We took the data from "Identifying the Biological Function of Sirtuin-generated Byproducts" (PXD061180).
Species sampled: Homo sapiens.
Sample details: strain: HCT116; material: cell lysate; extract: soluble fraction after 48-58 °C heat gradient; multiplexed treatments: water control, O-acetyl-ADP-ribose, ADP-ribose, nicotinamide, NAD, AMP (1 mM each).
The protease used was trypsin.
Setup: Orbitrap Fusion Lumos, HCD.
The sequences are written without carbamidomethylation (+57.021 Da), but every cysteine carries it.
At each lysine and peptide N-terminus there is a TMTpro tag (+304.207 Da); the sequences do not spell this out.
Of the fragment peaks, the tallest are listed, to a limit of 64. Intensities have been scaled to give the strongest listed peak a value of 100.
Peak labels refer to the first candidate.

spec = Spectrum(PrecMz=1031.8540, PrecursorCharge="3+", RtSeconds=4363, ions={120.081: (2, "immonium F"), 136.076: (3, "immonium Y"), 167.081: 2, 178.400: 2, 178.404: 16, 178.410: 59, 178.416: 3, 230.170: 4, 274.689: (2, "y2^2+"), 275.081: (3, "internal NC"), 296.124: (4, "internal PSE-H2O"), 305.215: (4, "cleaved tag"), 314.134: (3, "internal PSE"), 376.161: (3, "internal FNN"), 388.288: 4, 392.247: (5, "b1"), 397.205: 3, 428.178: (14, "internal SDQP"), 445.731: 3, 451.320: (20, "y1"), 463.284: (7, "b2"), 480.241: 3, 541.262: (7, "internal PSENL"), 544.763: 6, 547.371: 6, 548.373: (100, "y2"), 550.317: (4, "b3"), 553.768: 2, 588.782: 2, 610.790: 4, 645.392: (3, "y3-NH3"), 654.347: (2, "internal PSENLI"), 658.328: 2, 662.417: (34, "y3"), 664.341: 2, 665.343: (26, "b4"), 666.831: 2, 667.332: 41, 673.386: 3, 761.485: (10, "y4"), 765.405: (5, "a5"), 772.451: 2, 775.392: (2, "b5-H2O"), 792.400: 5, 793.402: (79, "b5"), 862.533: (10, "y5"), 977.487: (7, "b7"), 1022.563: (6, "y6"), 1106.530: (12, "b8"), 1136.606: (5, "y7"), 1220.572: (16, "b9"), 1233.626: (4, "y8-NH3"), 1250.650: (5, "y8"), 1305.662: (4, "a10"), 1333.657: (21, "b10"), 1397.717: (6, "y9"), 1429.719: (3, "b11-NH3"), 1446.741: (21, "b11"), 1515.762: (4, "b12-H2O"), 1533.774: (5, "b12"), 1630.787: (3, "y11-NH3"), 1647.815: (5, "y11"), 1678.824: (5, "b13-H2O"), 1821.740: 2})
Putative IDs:
  SASDQPSENLISYFNNCTVNPK - 99%
Mods: only the fixed ones | Calculated mass: 3092.5370 Da | Intensity explained: 73% | Protein: Retinoblastoma-associated protein (RB1, P06400) | Position in protein: 391-412 | Specificity: one end was not made by the enzyme